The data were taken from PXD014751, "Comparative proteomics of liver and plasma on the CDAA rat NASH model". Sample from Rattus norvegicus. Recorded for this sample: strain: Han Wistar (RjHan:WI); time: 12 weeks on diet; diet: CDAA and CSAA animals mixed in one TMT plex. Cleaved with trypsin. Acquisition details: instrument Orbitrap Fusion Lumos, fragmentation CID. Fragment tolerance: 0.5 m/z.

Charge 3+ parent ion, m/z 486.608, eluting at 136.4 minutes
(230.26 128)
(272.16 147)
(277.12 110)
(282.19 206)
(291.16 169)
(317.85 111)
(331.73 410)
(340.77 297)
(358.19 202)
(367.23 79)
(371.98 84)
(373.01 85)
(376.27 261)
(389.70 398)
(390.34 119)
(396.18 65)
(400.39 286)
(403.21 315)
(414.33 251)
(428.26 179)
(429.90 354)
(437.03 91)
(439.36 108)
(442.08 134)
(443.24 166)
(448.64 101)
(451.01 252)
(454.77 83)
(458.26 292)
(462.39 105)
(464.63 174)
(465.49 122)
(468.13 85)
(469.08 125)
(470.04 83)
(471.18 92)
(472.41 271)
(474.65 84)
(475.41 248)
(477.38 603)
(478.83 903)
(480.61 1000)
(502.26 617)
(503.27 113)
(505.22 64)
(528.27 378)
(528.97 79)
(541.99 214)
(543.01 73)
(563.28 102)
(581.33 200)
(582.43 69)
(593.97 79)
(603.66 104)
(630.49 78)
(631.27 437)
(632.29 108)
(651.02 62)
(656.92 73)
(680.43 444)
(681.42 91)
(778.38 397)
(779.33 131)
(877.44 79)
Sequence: [TMT6plex]-HLTVFEVMPR (prob. 99%)
Share of listed intensity explained: 51% | Residues the ladder does not order: L2-T3, P9-R10
Explained peaks:
272.16,y2+
291.16,b3++
340.77,b4++
367.23,b1+
389.70,y6++
403.21,y3+
414.33,b5++
439.36,y7++
478.83,b6++
480.61,precursor-H2O+++
502.26,y4+
503.27,y4+ 13C
528.27,b7++
581.33,b3+
582.43,b3+ 13C
593.97,b8++
631.27,y5+
632.29,y5+ 13C
680.43,b4+
681.42,b4+ 13C
778.38,y6+
779.33,y6+ 13C
877.44,y7+